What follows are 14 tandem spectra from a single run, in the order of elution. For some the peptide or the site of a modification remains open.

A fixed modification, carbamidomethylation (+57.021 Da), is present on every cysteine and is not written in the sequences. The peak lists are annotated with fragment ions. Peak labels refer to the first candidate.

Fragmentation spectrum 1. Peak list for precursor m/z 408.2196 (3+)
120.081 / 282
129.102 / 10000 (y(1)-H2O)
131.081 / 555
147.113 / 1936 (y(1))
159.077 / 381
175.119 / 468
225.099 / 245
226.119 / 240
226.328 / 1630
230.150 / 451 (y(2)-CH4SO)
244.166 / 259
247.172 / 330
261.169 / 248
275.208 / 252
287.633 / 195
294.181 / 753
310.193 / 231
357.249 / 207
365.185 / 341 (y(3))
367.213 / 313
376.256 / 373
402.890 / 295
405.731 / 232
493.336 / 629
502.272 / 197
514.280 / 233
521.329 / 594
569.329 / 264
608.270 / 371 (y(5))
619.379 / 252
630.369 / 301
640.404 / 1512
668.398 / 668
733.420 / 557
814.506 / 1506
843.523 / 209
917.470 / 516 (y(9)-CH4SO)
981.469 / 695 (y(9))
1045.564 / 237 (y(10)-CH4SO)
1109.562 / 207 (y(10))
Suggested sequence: LKGTSKENAM(+15.99)K
Match confidence: highly likely
Molecular formula: C50H91N15O18S
Matched intensity: 51%
Bonds covered: 5 of 10
Neutral mass: 1221.637 Da

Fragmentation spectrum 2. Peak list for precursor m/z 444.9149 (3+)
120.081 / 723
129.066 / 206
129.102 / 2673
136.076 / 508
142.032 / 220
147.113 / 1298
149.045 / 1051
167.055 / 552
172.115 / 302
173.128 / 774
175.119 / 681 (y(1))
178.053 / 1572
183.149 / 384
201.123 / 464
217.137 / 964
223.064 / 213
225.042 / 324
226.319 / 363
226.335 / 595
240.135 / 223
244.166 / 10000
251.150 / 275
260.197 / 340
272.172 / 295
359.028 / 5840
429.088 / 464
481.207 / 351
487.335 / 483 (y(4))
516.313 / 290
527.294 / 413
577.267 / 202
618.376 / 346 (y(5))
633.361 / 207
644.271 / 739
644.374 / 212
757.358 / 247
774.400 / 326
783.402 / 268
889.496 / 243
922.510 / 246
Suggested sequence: KTQEEVMALKR
Match confidence: highly likely
Molecular formula: C56H101N17O18S
Matched intensity: 4%
Bonds covered: 3 of 10
Neutral mass: 1331.723 Da

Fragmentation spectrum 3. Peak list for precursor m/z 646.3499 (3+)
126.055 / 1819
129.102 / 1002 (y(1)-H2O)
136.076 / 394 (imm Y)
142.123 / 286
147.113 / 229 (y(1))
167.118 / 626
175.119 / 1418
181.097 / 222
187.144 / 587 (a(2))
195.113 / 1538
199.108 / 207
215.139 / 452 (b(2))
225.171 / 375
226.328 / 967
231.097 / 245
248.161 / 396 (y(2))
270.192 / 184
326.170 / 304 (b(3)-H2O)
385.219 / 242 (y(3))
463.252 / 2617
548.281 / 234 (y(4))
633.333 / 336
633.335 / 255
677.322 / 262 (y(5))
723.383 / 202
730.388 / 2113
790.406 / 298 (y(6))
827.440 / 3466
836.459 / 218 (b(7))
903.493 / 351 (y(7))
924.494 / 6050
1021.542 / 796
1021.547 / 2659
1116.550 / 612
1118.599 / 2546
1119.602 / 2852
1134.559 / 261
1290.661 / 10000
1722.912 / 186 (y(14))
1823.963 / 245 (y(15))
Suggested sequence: LTEIKNHPTLIEYHTK
Match confidence: highly likely
Molecular formula: C88H141N23O26
Matched intensity: 11%
Bonds covered: 10 of 15
Neutral mass: 1936.028 Da

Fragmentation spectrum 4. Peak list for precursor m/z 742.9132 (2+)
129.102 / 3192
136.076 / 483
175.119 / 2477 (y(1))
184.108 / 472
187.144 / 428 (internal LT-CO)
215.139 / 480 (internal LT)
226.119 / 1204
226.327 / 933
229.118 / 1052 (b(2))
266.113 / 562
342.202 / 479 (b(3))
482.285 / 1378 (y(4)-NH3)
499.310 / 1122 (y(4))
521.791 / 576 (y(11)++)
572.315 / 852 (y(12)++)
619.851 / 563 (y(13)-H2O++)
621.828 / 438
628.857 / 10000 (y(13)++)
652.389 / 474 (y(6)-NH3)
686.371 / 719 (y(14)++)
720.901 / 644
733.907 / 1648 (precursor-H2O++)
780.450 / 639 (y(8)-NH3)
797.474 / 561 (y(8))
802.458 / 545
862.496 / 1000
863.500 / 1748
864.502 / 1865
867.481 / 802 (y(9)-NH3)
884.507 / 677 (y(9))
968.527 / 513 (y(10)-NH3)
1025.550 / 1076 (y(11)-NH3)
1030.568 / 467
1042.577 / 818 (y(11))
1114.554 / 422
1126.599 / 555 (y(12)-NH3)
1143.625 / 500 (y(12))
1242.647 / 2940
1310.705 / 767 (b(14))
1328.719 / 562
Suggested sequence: LDLTGTSGAAVPARR
Match confidence: almost certain
Molecular formula: C62H109N21O21
Matched intensity: 63%
Bonds covered: 8 of 14
Neutral mass: 1483.812 Da

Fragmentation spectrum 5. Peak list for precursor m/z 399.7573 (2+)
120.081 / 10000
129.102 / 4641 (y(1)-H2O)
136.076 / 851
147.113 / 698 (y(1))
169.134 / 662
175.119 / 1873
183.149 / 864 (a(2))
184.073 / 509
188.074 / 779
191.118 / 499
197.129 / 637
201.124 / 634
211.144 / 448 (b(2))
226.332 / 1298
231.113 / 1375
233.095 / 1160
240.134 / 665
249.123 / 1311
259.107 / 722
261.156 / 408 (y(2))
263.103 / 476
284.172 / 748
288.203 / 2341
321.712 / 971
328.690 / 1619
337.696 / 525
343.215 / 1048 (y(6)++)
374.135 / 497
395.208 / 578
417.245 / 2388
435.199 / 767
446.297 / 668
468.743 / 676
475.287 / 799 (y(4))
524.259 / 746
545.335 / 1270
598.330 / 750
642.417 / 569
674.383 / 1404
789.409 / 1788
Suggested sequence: LPITLNK
Match confidence: more likely than not
Lower-ranked matches: IPLTINK - less likely; IPLAGLSK - less likely
Neutral mass: 797.500 Da

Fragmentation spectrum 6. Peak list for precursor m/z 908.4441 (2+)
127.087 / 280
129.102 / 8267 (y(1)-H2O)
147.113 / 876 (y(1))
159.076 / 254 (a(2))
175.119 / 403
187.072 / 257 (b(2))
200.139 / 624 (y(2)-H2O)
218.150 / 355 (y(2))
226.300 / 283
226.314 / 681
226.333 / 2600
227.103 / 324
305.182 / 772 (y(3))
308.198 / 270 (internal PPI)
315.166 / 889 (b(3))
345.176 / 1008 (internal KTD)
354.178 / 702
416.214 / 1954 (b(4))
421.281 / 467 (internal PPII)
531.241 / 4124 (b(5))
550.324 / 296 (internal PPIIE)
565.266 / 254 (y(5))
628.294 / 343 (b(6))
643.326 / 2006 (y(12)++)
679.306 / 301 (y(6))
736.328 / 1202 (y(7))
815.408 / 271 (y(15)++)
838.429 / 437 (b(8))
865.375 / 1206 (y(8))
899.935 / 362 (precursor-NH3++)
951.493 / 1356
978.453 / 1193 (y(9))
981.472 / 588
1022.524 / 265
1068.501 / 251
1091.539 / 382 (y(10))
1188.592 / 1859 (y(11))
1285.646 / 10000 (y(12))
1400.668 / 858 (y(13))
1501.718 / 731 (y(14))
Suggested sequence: DAKTDPPIIEGNMESAK
Match confidence: almost certain
Molecular formula: C76H126N20O29S
Matched intensity: 84%
Bonds covered: 14 of 16
Neutral mass: 1814.874 Da

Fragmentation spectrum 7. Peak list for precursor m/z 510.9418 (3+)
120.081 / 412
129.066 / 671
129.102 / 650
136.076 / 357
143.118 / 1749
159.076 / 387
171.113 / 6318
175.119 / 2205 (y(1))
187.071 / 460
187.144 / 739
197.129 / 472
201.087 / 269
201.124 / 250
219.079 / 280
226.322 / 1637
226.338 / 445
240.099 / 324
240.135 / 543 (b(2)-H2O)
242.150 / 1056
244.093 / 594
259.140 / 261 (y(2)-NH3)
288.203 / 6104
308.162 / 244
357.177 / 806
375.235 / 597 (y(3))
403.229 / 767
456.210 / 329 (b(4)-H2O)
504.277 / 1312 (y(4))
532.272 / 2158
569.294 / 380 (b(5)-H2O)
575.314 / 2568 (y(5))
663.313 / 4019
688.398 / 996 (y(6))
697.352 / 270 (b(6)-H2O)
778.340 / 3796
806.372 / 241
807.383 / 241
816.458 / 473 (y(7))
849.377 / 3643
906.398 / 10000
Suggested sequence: EKESLQQLAEVTR
Match confidence: almost certain
Molecular formula: C64H111N19O24
Matched intensity: 17%
Bonds covered: 6 of 12
Neutral mass: 1529.804 Da

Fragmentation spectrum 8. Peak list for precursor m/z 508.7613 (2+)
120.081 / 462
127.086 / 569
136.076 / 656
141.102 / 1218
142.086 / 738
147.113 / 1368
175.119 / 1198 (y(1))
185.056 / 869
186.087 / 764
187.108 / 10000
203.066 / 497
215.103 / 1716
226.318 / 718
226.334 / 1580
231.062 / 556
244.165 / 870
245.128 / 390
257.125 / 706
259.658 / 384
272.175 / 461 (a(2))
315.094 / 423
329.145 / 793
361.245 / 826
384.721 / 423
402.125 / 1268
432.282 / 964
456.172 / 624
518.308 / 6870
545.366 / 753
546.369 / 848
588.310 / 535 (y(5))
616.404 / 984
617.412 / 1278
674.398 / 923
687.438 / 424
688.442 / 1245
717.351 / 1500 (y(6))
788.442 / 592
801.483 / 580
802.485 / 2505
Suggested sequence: LWELQGDR
Match confidence: highly likely
Molecular formula: C45H69N13O14
Matched intensity: 7%
Bonds covered: 3 of 7
Neutral mass: 1015.508 Da

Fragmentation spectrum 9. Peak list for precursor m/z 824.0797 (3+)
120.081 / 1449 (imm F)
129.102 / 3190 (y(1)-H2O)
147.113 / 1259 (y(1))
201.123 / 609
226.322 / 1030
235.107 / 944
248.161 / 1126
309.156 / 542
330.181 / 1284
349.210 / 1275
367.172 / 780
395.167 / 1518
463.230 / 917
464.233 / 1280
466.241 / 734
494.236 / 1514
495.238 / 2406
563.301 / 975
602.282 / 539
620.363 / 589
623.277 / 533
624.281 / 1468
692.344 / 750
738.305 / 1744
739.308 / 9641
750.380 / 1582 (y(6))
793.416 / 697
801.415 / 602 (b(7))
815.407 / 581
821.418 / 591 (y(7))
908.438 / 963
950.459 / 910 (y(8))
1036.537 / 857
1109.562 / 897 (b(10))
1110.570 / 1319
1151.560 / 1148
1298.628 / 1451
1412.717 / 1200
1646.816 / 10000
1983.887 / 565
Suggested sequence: AKPVFEEPPNPTNVEASLQQM(+15.99)K
Match confidence: highly likely
Molecular formula: C108H172N28O36S
Matched intensity: 17%
Bonds covered: 6 of 21
Neutral mass: 2469.217 Da

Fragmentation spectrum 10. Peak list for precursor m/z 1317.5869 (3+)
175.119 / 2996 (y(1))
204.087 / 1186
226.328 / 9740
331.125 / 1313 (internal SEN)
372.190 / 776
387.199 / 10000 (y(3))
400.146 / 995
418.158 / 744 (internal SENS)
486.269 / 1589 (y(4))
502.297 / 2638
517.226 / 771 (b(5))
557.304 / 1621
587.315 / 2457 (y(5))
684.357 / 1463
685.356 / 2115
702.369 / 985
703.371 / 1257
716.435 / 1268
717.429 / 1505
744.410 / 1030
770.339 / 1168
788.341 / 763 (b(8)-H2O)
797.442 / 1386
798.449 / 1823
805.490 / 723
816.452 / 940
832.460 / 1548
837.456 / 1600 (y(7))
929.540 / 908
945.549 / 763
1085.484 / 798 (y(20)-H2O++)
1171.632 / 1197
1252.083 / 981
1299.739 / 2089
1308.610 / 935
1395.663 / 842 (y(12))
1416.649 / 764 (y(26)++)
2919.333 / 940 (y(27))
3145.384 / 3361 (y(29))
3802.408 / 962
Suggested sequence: VSENSSTTPESGCLNSLSSDDTSSLNNSQDHLTVPDR
Match confidence: highly likely
Molecular formula: C156H252N48O70S
Matched intensity: 41%
Bonds covered: 10 of 36
Neutral mass: 3949.739 Da

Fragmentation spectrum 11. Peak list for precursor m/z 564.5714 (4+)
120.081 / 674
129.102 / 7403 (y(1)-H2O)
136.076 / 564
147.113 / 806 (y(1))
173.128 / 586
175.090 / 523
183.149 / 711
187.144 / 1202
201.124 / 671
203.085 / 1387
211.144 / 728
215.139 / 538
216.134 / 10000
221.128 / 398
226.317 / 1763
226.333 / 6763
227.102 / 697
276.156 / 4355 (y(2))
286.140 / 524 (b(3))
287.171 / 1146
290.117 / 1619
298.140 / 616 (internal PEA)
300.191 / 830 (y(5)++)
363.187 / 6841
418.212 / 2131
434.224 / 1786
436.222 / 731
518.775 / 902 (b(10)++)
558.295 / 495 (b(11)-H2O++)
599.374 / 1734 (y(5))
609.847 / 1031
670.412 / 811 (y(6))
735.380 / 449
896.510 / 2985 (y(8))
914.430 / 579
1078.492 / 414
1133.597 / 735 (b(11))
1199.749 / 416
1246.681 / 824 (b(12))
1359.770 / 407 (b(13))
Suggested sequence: LGDLLKDHGSPLLPEAPLLEK
Match confidence: highly likely
Molecular formula: C103H171N25O31
Matched intensity: 35%
Bonds covered: 9 of 20
Neutral mass: 2254.256 Da

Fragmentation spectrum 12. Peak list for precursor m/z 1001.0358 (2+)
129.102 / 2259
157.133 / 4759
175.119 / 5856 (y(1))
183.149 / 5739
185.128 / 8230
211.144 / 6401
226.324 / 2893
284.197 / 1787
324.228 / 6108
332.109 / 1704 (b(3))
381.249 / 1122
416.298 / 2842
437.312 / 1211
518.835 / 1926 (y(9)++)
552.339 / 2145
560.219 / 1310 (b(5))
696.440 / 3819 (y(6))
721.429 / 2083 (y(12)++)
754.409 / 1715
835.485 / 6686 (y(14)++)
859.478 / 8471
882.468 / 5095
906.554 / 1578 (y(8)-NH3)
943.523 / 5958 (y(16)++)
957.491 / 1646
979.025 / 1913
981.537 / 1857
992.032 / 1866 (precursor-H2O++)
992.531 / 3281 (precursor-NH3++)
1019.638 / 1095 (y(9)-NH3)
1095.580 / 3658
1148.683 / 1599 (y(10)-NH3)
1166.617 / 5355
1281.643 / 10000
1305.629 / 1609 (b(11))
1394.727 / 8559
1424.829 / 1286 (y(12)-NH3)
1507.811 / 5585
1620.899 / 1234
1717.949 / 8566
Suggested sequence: DTDVEYLEIARPPLTLR
Match confidence: highly likely
Molecular formula: C89H145N23O29
Matched intensity: 28%
Bonds covered: 6 of 16
Neutral mass: 2000.057 Da
Looks chimeric with: AIVPILLDANVSTYDKIR, 2+, precursor 1001.07. Ions: 185.128 is b(2); 284.197 is b(3); 381.249 is b(4); 416.298 is y(3); 882.468 is y(7); 981.537 is y(8); 1095.580 is y(9); 1166.617 is y(10); 1281.643 is y(11); 1394.727 is y(12); 1507.811 is y(13); 1620.899 is y(14); 1717.949 is y(15)

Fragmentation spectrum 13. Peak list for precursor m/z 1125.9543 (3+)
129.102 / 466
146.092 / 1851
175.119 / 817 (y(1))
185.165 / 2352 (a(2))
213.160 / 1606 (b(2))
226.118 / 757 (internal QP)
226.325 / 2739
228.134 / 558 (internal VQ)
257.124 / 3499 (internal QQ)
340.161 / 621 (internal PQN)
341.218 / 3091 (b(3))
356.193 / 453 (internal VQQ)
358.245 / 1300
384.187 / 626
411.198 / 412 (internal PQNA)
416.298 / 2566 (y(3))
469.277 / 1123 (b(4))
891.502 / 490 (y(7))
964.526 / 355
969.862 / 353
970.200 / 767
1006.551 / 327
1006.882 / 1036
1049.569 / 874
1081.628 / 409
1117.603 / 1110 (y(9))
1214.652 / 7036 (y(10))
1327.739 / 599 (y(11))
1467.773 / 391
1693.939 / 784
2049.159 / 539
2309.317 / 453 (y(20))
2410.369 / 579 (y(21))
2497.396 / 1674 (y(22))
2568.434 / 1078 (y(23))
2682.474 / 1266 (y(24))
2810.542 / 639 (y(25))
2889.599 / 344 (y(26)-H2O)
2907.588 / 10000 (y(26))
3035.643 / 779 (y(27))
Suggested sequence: LVQQPQNASTFINRPALGILPPENFVDKLR
Match confidence: almost certain
Molecular formula: C153H247N43O43
Matched intensity: 77%
Bonds covered: 15 of 29
Neutral mass: 3374.841 Da

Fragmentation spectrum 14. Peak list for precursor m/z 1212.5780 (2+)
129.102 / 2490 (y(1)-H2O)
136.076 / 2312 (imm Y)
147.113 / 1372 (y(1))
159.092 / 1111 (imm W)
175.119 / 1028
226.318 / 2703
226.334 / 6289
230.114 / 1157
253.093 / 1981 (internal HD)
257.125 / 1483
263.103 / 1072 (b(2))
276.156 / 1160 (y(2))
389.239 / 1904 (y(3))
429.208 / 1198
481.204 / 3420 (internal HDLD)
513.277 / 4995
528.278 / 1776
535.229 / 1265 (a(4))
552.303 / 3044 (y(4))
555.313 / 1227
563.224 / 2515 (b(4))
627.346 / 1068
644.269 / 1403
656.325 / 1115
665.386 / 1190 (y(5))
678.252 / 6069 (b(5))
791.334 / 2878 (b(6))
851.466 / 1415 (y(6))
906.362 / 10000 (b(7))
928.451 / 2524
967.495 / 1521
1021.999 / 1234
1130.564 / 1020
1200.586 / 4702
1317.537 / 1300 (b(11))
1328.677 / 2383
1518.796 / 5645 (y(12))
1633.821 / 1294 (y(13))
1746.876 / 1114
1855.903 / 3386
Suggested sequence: DFYHDLDPNEAKQWLYLEK
Match confidence: almost certain
Molecular formula: C113H158N26O34
Matched intensity: 55%
Bonds covered: 12 of 18
Neutral mass: 2423.141 Da

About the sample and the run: The material is from Rattus norvegicus. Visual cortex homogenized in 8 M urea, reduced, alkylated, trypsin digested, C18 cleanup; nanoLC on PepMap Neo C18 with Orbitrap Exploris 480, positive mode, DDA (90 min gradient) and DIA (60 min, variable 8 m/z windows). The sample: strain: Brown Norway; material: visual cortex; treatment: orchiectomy. Digest: trypsin. MS instrument: Orbitrap Exploris 480.